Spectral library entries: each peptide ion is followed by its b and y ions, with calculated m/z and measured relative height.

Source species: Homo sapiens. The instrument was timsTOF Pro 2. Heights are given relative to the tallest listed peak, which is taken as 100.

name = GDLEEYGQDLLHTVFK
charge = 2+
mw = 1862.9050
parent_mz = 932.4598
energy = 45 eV
286.140(73) b(3)+;
294.181(100) y(2)+;
415.182(65) b(4)+;
494.297(42) y(4)+;
544.225(84) b(5)+;
631.356(61) y(5)+;
707.288(60) b(6)+;
744.440(37) y(6)+;
764.310(47) b(7)+;
857.524(74) y(7)+;
892.368(46) b(8)+;
972.551(37) y(8)+;
1007.395(30) b(9)+;
1100.610(33) y(9)+;
1120.479(35) b(10)+;
1157.631(55) y(10)+;
1233.563(41) b(11)+;
1320.695(50) y(11)+;
1370.622(25) b(12)+;
1449.737(43) y(12)+;
1471.670(48) b(13)+;
1570.738(47) b(14)+;
1578.780(48) y(13)+

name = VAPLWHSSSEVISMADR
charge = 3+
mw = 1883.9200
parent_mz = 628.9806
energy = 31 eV
492.223(83) y(4)+;
547.767(56) b(10)++;
579.255(23) y(5)+;
692.340(44) y(6)+;
704.388(80) b(6)+;
878.452(100) b(8)+

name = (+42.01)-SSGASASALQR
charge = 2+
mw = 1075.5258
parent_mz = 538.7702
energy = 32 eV
274.103(42) b(3)+;
303.178(83) y(2)+;
345.140(100) b(4)+;
416.262(35) y(3)+;
432.173(49) b(5)+;
487.299(67) y(4)+;
574.331(61) y(5)+;
590.242(26) b(7)+;
645.368(65) y(6)+;
732.400(54) y(7)+;
803.437(40) y(8)+;
860.458(60) y(9)+;
947.490(37) y(10)+

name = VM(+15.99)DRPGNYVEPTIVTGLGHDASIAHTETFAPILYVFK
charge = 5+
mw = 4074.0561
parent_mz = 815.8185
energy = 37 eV
475.213(100) b(8)++;
524.748(48) b(9)++;
589.269(28) b(10)++;
783.422(19) y(13)++;
786.356(23) b(7)+;
879.534(24) y(7)+;
949.420(37) b(8)+;
950.571(17) y(8)+;
958.483(42) b(18)++;
1048.488(8) b(9)+;
1097.639(26) y(9)+;
1109.071(26) y(20)++;
1177.531(38) b(10)+;
1327.730(22) y(11)+

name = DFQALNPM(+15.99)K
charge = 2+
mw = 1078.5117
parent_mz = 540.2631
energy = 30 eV
391.161(79) b(3)+;
391.201(34) y(3)+;
462.198(30) b(4)+;
505.244(43) y(4)+;
575.282(100) b(5)+;
618.328(57) y(5)+;
689.325(48) b(6)+;
689.365(50) y(6)+;
786.378(37) b(7)+;
817.424(78) y(7)+

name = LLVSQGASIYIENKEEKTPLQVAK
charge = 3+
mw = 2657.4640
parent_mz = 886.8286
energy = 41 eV
227.175(52) b(2)+;
326.244(100) b(3)+;
413.276(39) b(4)+;
655.414(58) y(6)+;
669.393(69) b(7)+;
756.461(49) y(7)+;
757.415(51) y(13)++;
813.957(33) y(14)++;
823.443(58) b(15)++;
884.556(54) y(8)+;
895.488(50) y(15)++;
995.546(61) y(17)++;
1032.572(42) b(10)+;
1059.576(60) y(19)++;
1145.656(48) b(11)+;
1167.121(62) y(21)++;
1216.655(54) y(22)++

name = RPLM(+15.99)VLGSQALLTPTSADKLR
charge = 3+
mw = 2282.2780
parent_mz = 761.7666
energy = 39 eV
416.298(73) y(3)+;
444.251(100) y(8)++;
494.775(91) y(9)++;
499.776(73) b(9)++;
535.295(57) b(10)++;
591.837(67) b(11)++;
602.362(28) y(5)+;
613.349(75) b(5)+;
648.379(62) b(12)++;
689.394(43) y(6)+;
726.433(56) b(6)+;
876.987(5) b(17)++;
887.495(60) y(8)+;
988.542(39) y(9)+;
998.545(39) b(9)+;
1069.582(30) b(10)+;
1101.626(56) y(10)+;
1182.666(74) b(11)+

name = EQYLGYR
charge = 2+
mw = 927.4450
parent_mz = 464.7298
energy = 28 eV
258.108(57) b(2)+;
338.182(44) y(2)+;
395.204(85) y(3)+;
421.172(52) b(3)+;
508.288(100) y(4)+;
671.351(57) y(5)+

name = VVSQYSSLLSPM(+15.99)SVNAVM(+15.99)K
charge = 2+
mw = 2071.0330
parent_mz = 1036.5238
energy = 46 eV
393.217(29) y(3)+;
414.235(48) b(4)+;
577.298(39) b(5)+;
578.297(63) y(5)+;
751.362(53) b(7)+;
764.397(28) y(7)+;
864.446(56) b(8)+;
911.432(60) y(8)+;
977.530(50) b(9)+;
1008.485(58) y(9)+;
1064.562(100) b(10)+;
1095.517(54) y(10)+;
1208.601(14) y(11)+;
1308.650(31) b(12)+;
1321.685(27) y(12)+;
1408.717(35) y(13)+;
1495.750(38) y(14)+;
1658.813(14) y(15)+